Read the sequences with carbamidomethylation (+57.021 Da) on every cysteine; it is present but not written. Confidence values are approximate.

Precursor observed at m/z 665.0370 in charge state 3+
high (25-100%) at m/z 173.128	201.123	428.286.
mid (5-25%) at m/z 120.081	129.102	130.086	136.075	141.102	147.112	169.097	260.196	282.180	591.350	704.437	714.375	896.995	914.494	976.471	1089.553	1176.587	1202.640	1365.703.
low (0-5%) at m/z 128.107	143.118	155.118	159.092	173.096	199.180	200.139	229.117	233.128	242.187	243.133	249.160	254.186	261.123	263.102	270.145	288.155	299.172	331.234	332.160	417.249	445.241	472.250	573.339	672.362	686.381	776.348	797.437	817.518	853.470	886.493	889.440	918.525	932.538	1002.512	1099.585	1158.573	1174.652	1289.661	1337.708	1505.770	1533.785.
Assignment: SLSIDRLEFDLLYPAIK
Probability: 99%
Modifications: none
Elemental formula: C93H149N21O27
Precursor mass error: -2.0 ppm
Bonds covered: 12 of 16
Protein: BPI fold-containing family B member 1 (BPIFB1, Q8TDL5)
Location: 224-240
Species: Homo sapiens
Measured neutral mass: 1992.089 Da
Residues the ladder does not order: S1-L2, I4-R6, L7-E8
Identified fragments:
120.081,Imm-F
129.102,y1-H2O
130.086,y1-NH3
136.075,Imm-Y
141.102,int PA-CO
147.112,y1
169.097,int PA
173.128,a2
201.123,b2
229.117,int ID
233.128,int YP-CO
242.187,y2-H2O
243.133,int LE
260.196,y2
261.123,int YP
263.102,int FD
270.145,b3-H2O
282.180,int PAI
288.155,b3
331.234,y3
332.160,int YPA
428.286,y4
445.241,int LYPA
472.250,int SIDR
591.350,y5
672.362,b6
704.437,y6
817.518,y7
853.470,y14++
886.493,a8
896.995,y15++
914.494,b8
932.538,y8
1158.573,b10-H2O
1176.587,b10
1289.661,b11

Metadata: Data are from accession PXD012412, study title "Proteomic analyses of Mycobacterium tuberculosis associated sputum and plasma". The study covers Mycobacterium tuberculosis and Homo sapiens. Sample conditions: extract: FASP tryptic digest. Digestion protease: trypsin. Instrument: Q Exactive; fragmentation: HCD.